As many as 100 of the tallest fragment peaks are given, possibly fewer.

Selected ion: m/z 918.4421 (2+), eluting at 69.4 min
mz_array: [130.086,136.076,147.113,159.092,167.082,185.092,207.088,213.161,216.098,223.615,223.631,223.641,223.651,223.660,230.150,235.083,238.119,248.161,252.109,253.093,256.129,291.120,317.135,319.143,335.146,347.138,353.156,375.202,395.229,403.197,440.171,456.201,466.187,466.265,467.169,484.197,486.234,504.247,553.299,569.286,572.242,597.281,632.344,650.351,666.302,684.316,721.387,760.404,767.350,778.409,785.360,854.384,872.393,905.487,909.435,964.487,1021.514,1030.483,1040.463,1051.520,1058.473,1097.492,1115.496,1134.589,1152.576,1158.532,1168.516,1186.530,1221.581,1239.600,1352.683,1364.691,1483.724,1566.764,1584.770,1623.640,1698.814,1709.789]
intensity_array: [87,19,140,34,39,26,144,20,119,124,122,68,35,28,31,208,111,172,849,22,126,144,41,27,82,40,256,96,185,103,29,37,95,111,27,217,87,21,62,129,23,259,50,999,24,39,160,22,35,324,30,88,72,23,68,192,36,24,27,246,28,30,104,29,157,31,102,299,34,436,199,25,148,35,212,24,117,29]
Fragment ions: 650.351 y6+, 252.109 b2+, 1239.600 y12+, 778.409 y8+, 1186.530 b11+, 597.281 b5+, 353.156 b3+, 1051.520 y10+, 484.197 b4+, 1584.770 y15+, 235.083 b2-NH3+, 1352.683 y13+, 964.487 y9+, 395.229 y3+, 248.161 y2+, 721.387 y7+, 1152.576 y11+, 1483.724 y14+, 147.113 y1+, 569.286 a5+, 256.129 int APS, 216.098 int NT, 1698.814 y16+, 238.119 int APS-H2O, 466.265 y4+, 1115.496 b10+, 403.197 int PSAF, 1168.516 b11-H2O+, 466.187 b4-H2O+, 854.384 b8-H2O+, 130.086 y1-NH3+, 335.146 b3-H2O+, 872.393 b8+, 909.435 parent-H2O++, 553.299 y5+, 632.344 y6-H2O+, 347.138 int NTM, 167.082 int PS-H2O, 684.316 b6+, 456.201 a4+, 767.350 b7-H2O+, 1566.764 y15-H2O+, 159.092 W immonium, 1221.581 y12-H2O+, 230.150 y2-H2O+, 1158.532 a11+, 785.360 b7+, 1097.492 b10-H2O+, 1058.473 b9+, 1040.463 b9-H2O+, 467.169 b4-NH3+, 185.092 int PS, 666.302 b6-H2O+, 1030.483 a9+, 760.404 y8-H2O+, 504.247 int PSAFT
Leading candidate: HNTMISTSWGAPSAFTK
P(correct): 0.99
Also possible: none close
Monoisotopic mass: 1834.8672 Da; Precursor error: +1.3 ppm; Share of listed intensity explained: 87%; Backbone bonds with an ion: 16 of 16; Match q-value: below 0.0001; Observed mass: 1834.870 Da

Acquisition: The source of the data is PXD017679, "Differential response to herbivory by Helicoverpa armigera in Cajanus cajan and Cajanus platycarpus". Sample organism: Cajanus cajan. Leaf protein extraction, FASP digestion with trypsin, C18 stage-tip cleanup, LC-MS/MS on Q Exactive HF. Experimental condition: material: leaf. Enzymatic digestion was performed using trypsin. The peptides were measured on Q Exactive HF.